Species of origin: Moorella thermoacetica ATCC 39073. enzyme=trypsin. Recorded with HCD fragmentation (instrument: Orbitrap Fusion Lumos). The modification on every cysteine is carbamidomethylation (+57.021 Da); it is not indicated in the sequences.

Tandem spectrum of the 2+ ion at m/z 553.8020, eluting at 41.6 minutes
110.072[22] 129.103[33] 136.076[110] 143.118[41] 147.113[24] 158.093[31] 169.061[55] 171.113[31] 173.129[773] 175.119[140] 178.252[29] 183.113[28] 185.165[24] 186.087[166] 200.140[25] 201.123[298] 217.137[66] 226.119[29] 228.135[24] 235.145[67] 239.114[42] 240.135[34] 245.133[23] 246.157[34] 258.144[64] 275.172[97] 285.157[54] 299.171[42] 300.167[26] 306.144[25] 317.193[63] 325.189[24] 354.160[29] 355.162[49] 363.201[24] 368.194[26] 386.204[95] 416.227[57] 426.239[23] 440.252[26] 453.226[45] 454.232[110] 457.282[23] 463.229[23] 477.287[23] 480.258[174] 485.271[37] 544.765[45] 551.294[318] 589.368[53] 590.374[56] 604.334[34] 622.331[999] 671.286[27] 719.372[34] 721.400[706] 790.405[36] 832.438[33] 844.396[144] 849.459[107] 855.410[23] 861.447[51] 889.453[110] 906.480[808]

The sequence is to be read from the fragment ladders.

The precursor ion (m/z 553.8020, charge 2+) has a neutral mass of 1105.589 Da.

Start at 19.018 (water plus a proton) and follow the y series from the C-terminus:
y1 175.119: +156.101 = R
y2 246.157: +71.038 = A
y3 317.193: +71.036 = A
y4 480.258: +163.065 = Y
y5 551.294: +71.036 = A
y6 622.331: +71.037 = A
y7 721.400: +99.069 = V
y8 849.459: +128.059 = Q
y9 906.480: +57.021 = G
Remaining mass between the last y ion and MH+: 200.12 = maybe L/I + S, or T + V; order not shown

b ions read from the N-terminal end; the starting point is a proton (1.007):
b2 201.123: +200.116 = maybe L/I + S, or T + V; order not shown
b3 258.144: +57.021 = G
b4 386.204: +128.060 = Q
b5 485.271: +99.067 = V
b(n) 790.405: +305.134 = residues left unassigned
b(n) 861.447: +71.042 = A
MH+ less water exceeds the last b ion by 227.14, corresponding to maybe A + R, or L/I + N, or Q + V; order not shown

The steps fix <gap 200.116>GQVAAYAAR, where a mass stands for residues that they leave open.

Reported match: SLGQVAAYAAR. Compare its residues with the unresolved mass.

SL weighs 200.116, for the gap of 200.116.
Whole peptide: calculated 1105.588 Da, measured 1105.589.

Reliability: almost certain, 99%
Marked peaks:
* 136.076 = Y immonium
* 143.118 = int. LG-CO
* 158.093 = y1-NH3+
* 171.113 = int. LG
* 173.129 = a2+
* 175.119 = y1+
* 183.113 = b2-H2O+
* 186.087 = int. GQ
* 200.140 = int. QV-CO
* 201.123 = b2+
* 228.135 = int. QV
* 240.135 = b3-H2O+
* 246.157 = y2+
* 258.144 = b3+
* 285.157 = int. GQV
* 299.171 = int. LGQ
* 300.167 = y3-NH3+
* 306.144 = int. AAY
* 317.193 = y3+
* 368.194 = b4-H2O+
* 386.204 = b4+
* 463.229 = y4-NH3+
* 480.258 = y4+
* 485.271 = b5+
* 551.294 = y5+
* 622.331 = y6+
* 721.400 = y7+
* 790.405 = b8+
* 832.438 = y8-NH3+
* 849.459 = y8+
* 861.447 = b9+
* 889.453 = y9-NH3+
* 906.480 = y9+